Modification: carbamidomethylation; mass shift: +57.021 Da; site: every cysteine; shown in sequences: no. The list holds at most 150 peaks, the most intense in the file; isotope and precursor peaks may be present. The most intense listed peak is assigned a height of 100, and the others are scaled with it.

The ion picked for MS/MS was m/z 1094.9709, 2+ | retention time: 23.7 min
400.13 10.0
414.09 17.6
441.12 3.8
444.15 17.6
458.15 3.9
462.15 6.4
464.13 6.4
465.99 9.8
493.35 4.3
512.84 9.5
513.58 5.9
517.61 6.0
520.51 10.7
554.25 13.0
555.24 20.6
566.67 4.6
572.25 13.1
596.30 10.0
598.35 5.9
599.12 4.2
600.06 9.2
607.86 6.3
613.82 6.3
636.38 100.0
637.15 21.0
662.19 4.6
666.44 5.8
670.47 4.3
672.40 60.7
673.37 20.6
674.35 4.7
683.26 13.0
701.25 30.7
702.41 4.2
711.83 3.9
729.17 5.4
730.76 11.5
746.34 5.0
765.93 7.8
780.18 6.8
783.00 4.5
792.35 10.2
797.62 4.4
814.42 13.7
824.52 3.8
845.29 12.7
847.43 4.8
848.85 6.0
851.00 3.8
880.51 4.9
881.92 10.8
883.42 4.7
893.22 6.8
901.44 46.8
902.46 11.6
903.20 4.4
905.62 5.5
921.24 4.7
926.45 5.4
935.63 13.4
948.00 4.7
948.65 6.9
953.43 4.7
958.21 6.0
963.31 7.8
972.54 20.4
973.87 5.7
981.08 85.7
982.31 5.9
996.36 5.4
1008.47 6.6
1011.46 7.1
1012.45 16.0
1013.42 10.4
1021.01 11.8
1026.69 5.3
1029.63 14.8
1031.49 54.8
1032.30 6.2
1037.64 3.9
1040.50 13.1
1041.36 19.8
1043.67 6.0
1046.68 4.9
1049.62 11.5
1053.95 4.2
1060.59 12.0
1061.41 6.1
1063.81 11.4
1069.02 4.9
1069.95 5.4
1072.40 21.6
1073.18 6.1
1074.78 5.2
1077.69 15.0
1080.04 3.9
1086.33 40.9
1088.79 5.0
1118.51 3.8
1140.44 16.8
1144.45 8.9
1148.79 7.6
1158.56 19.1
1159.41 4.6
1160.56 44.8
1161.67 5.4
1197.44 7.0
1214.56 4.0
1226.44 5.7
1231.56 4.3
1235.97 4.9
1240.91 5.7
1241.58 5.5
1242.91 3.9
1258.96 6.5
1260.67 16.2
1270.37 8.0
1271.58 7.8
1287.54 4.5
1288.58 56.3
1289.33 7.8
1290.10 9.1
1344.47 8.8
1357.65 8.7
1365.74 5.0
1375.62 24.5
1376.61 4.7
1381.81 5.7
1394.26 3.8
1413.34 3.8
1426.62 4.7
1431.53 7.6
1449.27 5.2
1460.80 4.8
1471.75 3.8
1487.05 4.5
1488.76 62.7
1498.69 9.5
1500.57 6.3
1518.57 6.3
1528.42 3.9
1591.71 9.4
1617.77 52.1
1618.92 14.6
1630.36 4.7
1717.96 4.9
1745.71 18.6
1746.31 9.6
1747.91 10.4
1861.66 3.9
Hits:
  LDNVRCSGEEQSLEQCQH	secure
Formula: C85H137N29O35S2; Explained intensity: 45%; Bond coverage: 12 of 17; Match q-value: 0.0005; Taxon: Homo sapiens; Peptide ends: one end was not made by the enzyme; Order not shown by the fragments: L1-D2, N3-R5, C16-H18
Assignments:
y3 444.15
y4-H2O 554.25
y4-NH3 555.24
y4 572.25
b5 598.35
y5-H2O 683.26
y5 701.25
y5 iso1 702.41
y6 814.42
b7 845.29
y7-H2O 883.42
y7 901.44
b8 902.46
y16++ 981.08
y8-H2O 1011.46
y8-NH3 1012.45
y8-NH3 iso1 1013.42
y17-H2O++ or y8 1029.63
b9 1031.49
b9 iso1 1032.30
prec-H2O++ 1086.33
y9 1158.56
y9 iso1 1159.41
b10 1160.56
b10 iso1 1161.67
y10 1287.54
b11 1288.58
y11 1344.47
b12-H2O 1357.65
b12 1375.62
b12 iso1 1376.61
y12 1431.53
b13-NH3 1471.75
b13 1488.76
y13 1591.71
b14 1617.77
b14 iso1 1618.92
b15 1745.71

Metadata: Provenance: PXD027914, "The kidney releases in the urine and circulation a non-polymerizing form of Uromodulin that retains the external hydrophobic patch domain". This one is from Homo sapiens. Sample conditions: method: Orbitrap Fusion Lumos, chymotrypsin digest, CID. The sample was digested using chymotrypsin. The peptide ions were fragmented by CID. Low-resolution MS/MS; allow 0.5 m/z on fragment masses.